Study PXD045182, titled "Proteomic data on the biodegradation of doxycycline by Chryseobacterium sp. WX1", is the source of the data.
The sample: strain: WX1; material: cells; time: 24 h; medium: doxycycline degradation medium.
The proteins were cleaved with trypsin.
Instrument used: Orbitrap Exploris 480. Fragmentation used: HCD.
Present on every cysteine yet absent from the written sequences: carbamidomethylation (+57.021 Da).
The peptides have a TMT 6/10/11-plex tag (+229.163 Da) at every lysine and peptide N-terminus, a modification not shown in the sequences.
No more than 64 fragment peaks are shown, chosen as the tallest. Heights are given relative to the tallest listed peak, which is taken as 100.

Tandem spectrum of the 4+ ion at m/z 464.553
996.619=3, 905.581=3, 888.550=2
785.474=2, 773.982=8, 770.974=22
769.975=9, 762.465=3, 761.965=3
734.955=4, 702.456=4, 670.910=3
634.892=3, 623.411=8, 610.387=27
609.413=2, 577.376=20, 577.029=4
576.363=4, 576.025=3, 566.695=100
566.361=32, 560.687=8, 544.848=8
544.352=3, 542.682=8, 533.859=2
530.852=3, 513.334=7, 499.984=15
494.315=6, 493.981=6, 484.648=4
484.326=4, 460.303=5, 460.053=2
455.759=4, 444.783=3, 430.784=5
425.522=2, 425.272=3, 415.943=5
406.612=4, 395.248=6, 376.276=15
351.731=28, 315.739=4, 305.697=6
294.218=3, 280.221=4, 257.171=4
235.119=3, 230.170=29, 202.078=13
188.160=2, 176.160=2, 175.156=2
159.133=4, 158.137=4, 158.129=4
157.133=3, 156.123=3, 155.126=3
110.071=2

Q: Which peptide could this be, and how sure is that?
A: KDSVKPHK, 0.99

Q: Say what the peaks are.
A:
- imm. H, 110.071
- cleaved tag, 230.170
- y2++, 257.171
- b1++, 294.218
- y3++, 305.697
- b2++, 351.731
- y1, 376.276
- b3++, 395.248
- b5+++, 415.943
- b4++, 444.783
- precursor-H2O++++, 460.053
- y4++, 484.326
- b7+++, 493.981
- b7+++ isotope, 494.315
- y2, 513.334
- y5++, 533.859
- y6++, 577.376
- y3, 610.387
- b5++, 623.411
- y7++, 634.892
- b2, 702.456
- b4, 888.550

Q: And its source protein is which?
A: Elongation factor Tu (tuf, A0A1Z3W546, Chryseobacterium indologenes), residues 305 to 312; it is shared, with other genes numbering 1.

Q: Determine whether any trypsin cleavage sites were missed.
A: 1 (after K1).

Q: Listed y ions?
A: y1, y2, y3, y4, y5, y6 and y7.